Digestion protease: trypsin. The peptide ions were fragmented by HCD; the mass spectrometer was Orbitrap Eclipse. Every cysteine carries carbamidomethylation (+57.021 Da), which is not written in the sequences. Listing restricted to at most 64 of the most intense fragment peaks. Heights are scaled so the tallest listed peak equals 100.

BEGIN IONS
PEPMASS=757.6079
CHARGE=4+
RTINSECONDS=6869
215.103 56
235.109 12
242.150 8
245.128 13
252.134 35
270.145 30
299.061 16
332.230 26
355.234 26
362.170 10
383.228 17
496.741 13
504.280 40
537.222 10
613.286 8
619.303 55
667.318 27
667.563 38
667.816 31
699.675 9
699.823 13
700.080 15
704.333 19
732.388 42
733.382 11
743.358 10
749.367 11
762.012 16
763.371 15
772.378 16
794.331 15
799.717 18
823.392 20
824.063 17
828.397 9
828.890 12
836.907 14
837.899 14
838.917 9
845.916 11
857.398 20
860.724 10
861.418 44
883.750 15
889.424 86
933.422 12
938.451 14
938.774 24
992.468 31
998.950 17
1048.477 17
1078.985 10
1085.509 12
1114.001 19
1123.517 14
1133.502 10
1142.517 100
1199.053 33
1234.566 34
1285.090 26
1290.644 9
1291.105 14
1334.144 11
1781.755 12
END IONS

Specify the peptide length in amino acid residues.
28 residues in total.

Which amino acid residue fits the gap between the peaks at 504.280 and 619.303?
The residue matching the gap of 115.023 is aspartate (D), residue mass 115.027.

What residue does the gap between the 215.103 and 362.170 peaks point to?
Observed difference: 147.067. Matching residue: phenylalanine (F). Residue mass: 147.068.

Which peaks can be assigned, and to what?
332.23  y3 +KGK
504.28  y5 +GD
619.30  y6 +D
732.39  y7 +I
861.42  y8 +E
992.47  y9 +M
496.74  y9(2+)
1123.52  y10 +M
998.95  y18(2+)
1048.48  y19(2+) +V
1114.00  y20(2+) +M
1142.52  y21(2+) +G
762.01  y21(3+)
1199.05  y22(2+) +I
799.72  y22(3+)
1234.57  y23(2+) +A
823.39  y23(3+)
1285.09  y24(2+) +T
889.42  y25(3+) +P
667.32  y25(4+)
938.45  y26(3+) +F
215.10  b2 +VD
362.17  b3 +F
1291.11  b24(2+)
933.42  y17-18(2+)
1133.50  y21-18(2+)
613.29  b6-18
242.15  int(AIG)
245.13  int(FP)
252.13  int(PTA-18)
270.15  int(PTA)
383.23  int(PTAI)
667.56  y25(4+) iso1
667.82  y25(4+) iso2

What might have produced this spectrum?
{"VDFPTAIGMVLERDDGSTMMEIDGDKGK": 0.99}